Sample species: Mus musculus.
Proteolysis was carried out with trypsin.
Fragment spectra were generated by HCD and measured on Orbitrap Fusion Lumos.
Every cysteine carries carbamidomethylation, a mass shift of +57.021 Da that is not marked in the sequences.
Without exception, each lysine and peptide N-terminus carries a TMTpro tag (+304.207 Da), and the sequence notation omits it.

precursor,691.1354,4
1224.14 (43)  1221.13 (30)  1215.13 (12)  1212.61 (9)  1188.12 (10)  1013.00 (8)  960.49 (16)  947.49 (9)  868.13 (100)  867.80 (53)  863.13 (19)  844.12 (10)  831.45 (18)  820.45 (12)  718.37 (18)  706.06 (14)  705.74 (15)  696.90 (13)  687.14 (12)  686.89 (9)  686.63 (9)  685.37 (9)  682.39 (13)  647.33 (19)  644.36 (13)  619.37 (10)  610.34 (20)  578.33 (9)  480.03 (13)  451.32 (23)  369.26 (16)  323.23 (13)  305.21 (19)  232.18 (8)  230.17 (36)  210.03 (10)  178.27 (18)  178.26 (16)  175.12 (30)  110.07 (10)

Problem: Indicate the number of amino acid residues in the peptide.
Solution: The peptide has 15 residues.

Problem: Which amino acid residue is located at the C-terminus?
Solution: R, that is, arginine.

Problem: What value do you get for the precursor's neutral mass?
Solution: From (m/z − 1.00728) × 4 we get 2760.512 Da.

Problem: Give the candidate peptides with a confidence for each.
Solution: KMEENEKELAACQLR
Conf.: 99%

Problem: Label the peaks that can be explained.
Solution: {"175.12": "y1", "647.33": "y5", "305.21": "tag ion", "831.45": "y7", "718.37": "y6", "369.26": "b1(2+)", "960.49": "y8", "705.74": "b10(3+)", "644.36": "b8(3+)", "696.90": "y9(2+)", "687.14": "precursor-NH3(4+) isotope", "686.89": "precursor-NH3(4+)", "685.37": "b6(2+)", "686.63": "precursor-H2O(4+)", "947.49": "y13(2+)", "1013.00": "y14(2+)"}